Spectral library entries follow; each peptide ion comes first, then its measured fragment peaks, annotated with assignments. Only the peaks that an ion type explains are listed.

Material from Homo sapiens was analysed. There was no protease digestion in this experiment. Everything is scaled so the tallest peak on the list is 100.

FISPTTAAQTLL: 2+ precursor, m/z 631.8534
(233.165, 100%) "a2"
(372.192, 69%) "internal-TAAQ"
(261.160, 46%) "b2"
(1000.517, 35%) "b10-H2O"
(120.078, 26%) "imm F"
(1018.526, 21%) "b10"
(245.187, 21%) "y2"
(718.381, 19%) "b7"
(348.192, 17%) "b3"
(132.102, 15%) "y1"
(570.288, 14%) "internal-PTTAAQ"
(917.478, 13%) "b9"
(789.418, 13%) "b8"
(700.368, 11%) "b7-H2O"
(647.339, 11%) "b6"
(771.411, 10%) "b8-H2O"
(629.337, 8%) "b6-H2O"
(371.191, 7%) "internal-PTTA"
Est. probability: 99%

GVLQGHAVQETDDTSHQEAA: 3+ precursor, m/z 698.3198
(966.939, 100%) "b18++"
(129.103, 78%) "a2"
(762.428, 75%) "b8"
(1019.527, 48%) "b10"
(973.381, 46%) "y9"
(858.359, 36%) "y8"
(890.484, 35%) "b9"
(1074.436, 30%) "y10"
(161.092, 27%) "y2"
(157.098, 24%) "b2"
(1203.473, 20%) "y11"
(663.355, 18%) "b7"
(242.150, 17%) "internal-LQ"
(555.250, 15%) "y5"
(743.328, 15%) "y7"
(902.405, 15%) "b17++"
(266.125, 13%) "internal-HQ"
(270.180, 13%) "b3"
(592.316, 12%) "b6"
(258.108, 11%) "internal-QE"
(642.282, 11%) "y6"
(958.421, 10%) "b18-NH3++"
(838.375, 10%) "b16++"
Est. probability: 99%

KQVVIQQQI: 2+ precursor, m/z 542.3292
(568.382, 100%) "b5"
(696.438, 55%) "b6"
(242.150, 47%) "y2-H2O"
(455.297, 44%) "b4"
(243.134, 28%) "y2-NH3"
(824.495, 26%) "b7"
(356.230, 25%) "b3"
(370.208, 24%) "y3-H2O"
(257.125, 20%) "internal-QQ"
(132.102, 18%) "y1"
(240.133, 17%) "b2-NH3"
(498.265, 17%) "y4-H2O"
(371.191, 17%) "y3-NH3"
(260.162, 15%) "y2"
(499.251, 13%) "y4-NH3"
(348.726, 13%) "b6++"
(412.753, 10%) "b7++"
(228.136, 7%) "internal-QV"
Est. probability: 99%